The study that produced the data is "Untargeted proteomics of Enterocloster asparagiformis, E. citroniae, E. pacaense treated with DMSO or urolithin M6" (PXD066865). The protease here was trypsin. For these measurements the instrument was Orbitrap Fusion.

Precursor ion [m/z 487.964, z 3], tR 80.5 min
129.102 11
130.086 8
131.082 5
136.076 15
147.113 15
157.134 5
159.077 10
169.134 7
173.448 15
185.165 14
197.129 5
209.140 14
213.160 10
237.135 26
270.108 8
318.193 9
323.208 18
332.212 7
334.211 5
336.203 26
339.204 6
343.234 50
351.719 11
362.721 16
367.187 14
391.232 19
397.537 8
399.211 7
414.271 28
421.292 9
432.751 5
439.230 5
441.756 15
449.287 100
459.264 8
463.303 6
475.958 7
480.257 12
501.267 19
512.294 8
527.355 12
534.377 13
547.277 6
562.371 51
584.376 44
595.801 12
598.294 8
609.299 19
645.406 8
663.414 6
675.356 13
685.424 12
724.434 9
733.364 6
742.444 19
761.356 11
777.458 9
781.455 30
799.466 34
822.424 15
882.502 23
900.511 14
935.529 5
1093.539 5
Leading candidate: HVVLITGGTGLAPVK [secure, 99%]
PTMs: none; Elemental formula: C67H116N18O18; Monoisotopic mass: 1460.8715 Da; Explained intensity: 76%; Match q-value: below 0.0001; Source protein: Sulfite reductase, subunit B (asrB, C0D1V8); Protein positions: 103-117; Order taken from the database: H1-V2, P13-V14
Fragment annotation:
129.102: y_1-H2O
130.086: y_1-NH3
131.082: internal TG-CO
147.113: y_1
159.077: internal TG
169.134: internal PV-CO
185.165: internal VL-CO
197.129: internal PV
209.140: a_2
213.160: internal VL
237.135: b_2
318.193: b_3-H2O
323.208: b_6-H2O^2
332.212: b_6^2
334.211: y_7-H2O^2
336.203: b_3
339.204: internal GLAP
343.234: y_3
351.719: b_7-H2O^2
362.721: y_8-H2O^2
391.232: y_9-H2O^2
414.271: y_4
421.292: a_4
441.756: y_10-H2O^2
449.287: b_4
459.264: b_10-H2O^2
527.355: y_5
534.377: a_5
562.371: b_5
584.376: y_6
645.406: b_6-H2O
663.414: b_6
685.424: y_7
724.434: y_8-H2O
742.444: y_8
777.458: b_8
781.455: y_9-H2O
799.466: y_9
882.502: y_10-H2O
900.511: y_10
935.529: b_10